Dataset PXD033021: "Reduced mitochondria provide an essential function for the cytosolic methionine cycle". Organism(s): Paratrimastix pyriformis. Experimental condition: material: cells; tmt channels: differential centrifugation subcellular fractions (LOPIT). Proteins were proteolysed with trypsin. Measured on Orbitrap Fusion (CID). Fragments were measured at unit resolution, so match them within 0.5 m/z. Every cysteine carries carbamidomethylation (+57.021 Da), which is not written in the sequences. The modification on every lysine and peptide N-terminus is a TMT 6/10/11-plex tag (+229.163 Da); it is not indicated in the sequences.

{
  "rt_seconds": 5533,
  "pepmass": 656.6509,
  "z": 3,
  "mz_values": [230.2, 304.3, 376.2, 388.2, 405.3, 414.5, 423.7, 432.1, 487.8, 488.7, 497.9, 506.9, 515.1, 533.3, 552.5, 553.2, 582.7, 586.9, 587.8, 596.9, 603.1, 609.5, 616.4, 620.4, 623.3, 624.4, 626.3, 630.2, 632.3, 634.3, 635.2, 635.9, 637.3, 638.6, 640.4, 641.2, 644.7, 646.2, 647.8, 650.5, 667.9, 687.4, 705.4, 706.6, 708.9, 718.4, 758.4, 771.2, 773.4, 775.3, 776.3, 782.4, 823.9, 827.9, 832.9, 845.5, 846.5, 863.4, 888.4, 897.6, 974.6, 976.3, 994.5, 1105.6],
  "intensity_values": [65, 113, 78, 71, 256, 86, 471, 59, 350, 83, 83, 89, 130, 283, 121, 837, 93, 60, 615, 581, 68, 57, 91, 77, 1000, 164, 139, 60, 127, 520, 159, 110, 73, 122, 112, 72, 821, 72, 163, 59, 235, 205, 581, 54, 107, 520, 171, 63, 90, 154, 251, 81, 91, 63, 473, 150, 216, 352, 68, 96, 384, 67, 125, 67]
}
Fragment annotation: y2 304.3; y3 405.3; y8^2 432.1; b7^2 487.8; y9^2 497.9; y4 533.3; b8^2 553.2; b9-H2O^2 587.8; b9^2 596.9; y5-H2O 616.4; b10-H2O^2 623.3; b10^2 632.3; y5 634.3; y5 M+1 635.2; b11^2 667.9; y6-H2O 687.4; y6 705.4; b4 or b12^2 718.4; y7-H2O or b5-NH3 758.4; b13-H2O^2 773.4; b5 775.3; y7 776.3; b13^2 782.4; b14-H2O^2 823.9; b14^2 832.9; y8-H2O 845.5; b6 846.5; y8 863.4; b15-H2O^2 888.4; b15^2 897.6; b7 974.6; y9 994.5; b8 1105.6
Putative peptide: IDEMGAQMSAATQTER (confidence 0.99)
PTMs: only the fixed ones | Mass error: +0.9 ppm | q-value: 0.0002 | Protein match: IQ calmodulin-binding motif protein (PAPYR_1826, A0ABQ8URD3) | Residues: 238-253 | Taxon: Paratrimastix pyriformis | Observed mass: 1966.931 Da | Order not fixed by the main ion series: I1-G5